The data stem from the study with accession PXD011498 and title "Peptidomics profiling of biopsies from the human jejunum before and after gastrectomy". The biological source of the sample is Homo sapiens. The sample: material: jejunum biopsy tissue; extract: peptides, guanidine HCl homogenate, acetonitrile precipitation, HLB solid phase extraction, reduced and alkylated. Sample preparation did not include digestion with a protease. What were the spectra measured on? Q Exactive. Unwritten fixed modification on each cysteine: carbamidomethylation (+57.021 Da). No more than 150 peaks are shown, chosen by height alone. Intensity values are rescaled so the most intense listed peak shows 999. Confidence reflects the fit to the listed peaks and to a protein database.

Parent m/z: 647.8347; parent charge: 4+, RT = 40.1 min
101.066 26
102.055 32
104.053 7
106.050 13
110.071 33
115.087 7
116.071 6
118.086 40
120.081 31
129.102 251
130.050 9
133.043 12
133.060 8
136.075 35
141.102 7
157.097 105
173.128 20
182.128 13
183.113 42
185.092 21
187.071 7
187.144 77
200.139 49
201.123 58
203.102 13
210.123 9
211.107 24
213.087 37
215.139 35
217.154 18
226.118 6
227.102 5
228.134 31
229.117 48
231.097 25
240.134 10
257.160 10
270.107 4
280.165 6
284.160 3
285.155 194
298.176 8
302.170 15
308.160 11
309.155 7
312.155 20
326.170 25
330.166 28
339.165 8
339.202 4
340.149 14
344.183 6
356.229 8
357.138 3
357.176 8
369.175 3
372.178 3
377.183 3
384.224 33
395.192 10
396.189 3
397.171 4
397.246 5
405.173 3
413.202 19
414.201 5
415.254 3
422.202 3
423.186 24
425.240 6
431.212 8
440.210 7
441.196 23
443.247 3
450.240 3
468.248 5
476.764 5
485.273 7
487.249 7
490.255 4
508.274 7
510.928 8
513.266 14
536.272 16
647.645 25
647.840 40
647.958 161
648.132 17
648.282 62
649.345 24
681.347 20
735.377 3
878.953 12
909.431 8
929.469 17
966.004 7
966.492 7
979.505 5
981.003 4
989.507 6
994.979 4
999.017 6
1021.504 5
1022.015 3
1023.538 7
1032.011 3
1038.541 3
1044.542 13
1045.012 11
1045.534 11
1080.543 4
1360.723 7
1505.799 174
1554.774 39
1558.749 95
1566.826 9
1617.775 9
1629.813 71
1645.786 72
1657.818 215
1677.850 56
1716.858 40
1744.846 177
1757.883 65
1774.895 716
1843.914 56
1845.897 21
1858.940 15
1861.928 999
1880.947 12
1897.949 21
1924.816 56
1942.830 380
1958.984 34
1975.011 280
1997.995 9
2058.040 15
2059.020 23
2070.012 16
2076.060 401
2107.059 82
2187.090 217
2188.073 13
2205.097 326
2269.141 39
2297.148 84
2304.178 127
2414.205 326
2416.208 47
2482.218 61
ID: GVQVETISPGDGRTFPKRGQTCVV
Confidence: 0.99
Not ruled out: none in contention
Mods: only the fixed ones | Monoisotopic mass: 2587.3177 Da | Error: -3.1 ppm | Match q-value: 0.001 | Protein: Peptidyl-prolyl cis-trans isomerase FKBP1A (FKBP1A, P62942) | Measured neutral mass: 2587.310 Da | Order taken from the database: G1-V2, G10-D11, G12-T21
Ion assignments:
102.055 imm E
118.086 y1
120.081 imm F
129.102 a2
133.043 imm C(cam)
157.097 b2
173.128 IS-CO internal
183.113 IS-H2O internal
185.092 SP internal
187.144 TI-CO internal
200.139 VQ-CO internal
201.123 IS internal
203.102 ET-CO internal
211.107 VE-H2O internal
213.087 ET-H2O internal
215.139 TI internal
217.154 y2
228.134 VQ internal
229.117 VE internal
231.097 ET internal
257.160 a3
270.107 PGD internal
280.165 ISP-H2O internal
284.160 TIS-H2O internal
285.155 b3
298.176 ISP internal
302.170 TIS internal
312.155 VET-H2O internal
326.170 ETI-H2O internal
330.166 VET internal
339.165 QVE-H2O internal
344.183 ETI internal
356.229 a4
357.138 SPGD internal
357.176 QVE internal
377.183 y3
384.224 b4
431.212 ETIS internal
443.247 VETI internal
485.273 a5
513.266 b5
647.840 precursor++++
878.953 y16-H2O++
979.505 y18-NH3++
1038.541 y19++
1505.799 y13
1677.850 y15
1757.883 y16-NH3
1774.895 y16
1843.914 y17-H2O
1861.928 y17
1975.011 y18
2058.040 y19-H2O
2059.020 y19-NH3
2076.060 y19
2187.090 y20-H2O
2205.097 y20
2304.178 y21
2414.205 y22-H2O